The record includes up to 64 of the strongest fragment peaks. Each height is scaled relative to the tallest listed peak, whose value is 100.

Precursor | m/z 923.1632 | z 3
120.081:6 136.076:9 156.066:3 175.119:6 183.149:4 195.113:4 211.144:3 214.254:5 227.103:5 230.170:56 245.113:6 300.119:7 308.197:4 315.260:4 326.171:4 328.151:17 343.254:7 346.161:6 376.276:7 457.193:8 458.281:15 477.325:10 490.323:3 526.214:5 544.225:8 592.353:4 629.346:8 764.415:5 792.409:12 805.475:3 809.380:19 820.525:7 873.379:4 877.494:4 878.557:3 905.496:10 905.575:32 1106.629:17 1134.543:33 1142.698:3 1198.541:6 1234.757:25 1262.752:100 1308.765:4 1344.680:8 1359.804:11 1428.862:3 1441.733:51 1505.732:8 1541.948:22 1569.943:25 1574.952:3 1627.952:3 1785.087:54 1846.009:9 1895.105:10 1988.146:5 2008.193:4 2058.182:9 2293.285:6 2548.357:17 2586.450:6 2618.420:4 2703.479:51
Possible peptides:
  [+229.1629]-LDGNYLK[+229.1629]PPIPLDLM[+15.9949]MC[+57.0215]FR | 50%
  [+229.1629]-LDGNYLK[+229.1629]PPIPLDLMM[+15.9949]C[+57.0215]FR | 45%
Organism: Homo sapiens
Measured neutral mass: 2766.468 Da
What each peak is for the first candidate: 175.119 [y1], 873.379 [y6], 1198.541 [y9], 1505.732 [y12], 343.254 [b1], 458.281 [b2], 629.346 [b4], 792.409 [b5], 905.496 [b6], 1262.752 [b7], 1359.804 [b8], 1569.943 [b10], 1895.105 [b13], 2008.193 [b14], 809.380 [y6-CH4SO], 1134.543 [y9-CH4SO], 1344.680 [y11-CH4SO], 1441.733 [y12-CH4SO], 315.260 [a1], 764.415 [a5], 877.494 [a6], 1234.757 [a7], 1541.948 [a10], 308.197 [internal-PPI], 326.171 [internal-PLD], 120.081 [immonium F], 136.076 [immonium Y], 230.170 [tag ion]

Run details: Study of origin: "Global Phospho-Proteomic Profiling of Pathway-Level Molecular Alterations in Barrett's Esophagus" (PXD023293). The specimen is from Homo sapiens. Conditions of this sample: material: esophageal biopsy; multiplexed: Barrett's esophagus, paired adjacent normal and non-Barrett's control biopsies. Enzyme: trypsin. Recorded on Q Exactive HF-X. Fragment m/z values are singly charged equivalents where a charge could be assigned, and as recorded otherwise.